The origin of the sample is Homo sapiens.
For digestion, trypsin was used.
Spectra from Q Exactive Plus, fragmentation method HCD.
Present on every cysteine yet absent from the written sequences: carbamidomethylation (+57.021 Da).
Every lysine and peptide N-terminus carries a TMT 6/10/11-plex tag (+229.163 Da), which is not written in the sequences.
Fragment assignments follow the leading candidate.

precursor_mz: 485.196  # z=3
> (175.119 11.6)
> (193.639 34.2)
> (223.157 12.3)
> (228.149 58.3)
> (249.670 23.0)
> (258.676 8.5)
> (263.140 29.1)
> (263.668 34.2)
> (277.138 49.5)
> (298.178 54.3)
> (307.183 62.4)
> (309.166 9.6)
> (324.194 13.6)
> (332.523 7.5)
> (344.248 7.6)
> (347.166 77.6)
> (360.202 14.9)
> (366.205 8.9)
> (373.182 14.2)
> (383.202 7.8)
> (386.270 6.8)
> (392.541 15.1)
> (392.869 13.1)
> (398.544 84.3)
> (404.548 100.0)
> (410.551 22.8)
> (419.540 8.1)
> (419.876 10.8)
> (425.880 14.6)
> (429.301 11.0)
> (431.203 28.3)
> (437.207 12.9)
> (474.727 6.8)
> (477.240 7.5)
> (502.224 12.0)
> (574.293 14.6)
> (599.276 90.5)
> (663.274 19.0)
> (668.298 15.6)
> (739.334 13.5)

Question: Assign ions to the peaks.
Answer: 663.27 y5, 386.27 b1, 193.64 b1^2, 277.14 b2^2, 373.18 y3-CH4SO, 502.22 y4-CH4SO, 599.28 y5-CH4SO, 228.15 b2-H3PO4^2, 263.67 b3-H3PO4^2, 347.17 b4-H3PO4^2, 383.20 internal-PER

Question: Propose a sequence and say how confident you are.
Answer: RS[Phospho]AS[Phospho]PERM[Oxidation]D
P(correct): 0.99

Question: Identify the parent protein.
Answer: Serine/arginine-rich splicing factor 7 (SRSF7, Q16629), residues 230 to 238.

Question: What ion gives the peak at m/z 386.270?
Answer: The ion b1 accounts for m/z 386.270: the first residue (R), charge 1+.

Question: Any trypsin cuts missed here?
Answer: Missed cleavage count: 2; located after R1 and R7.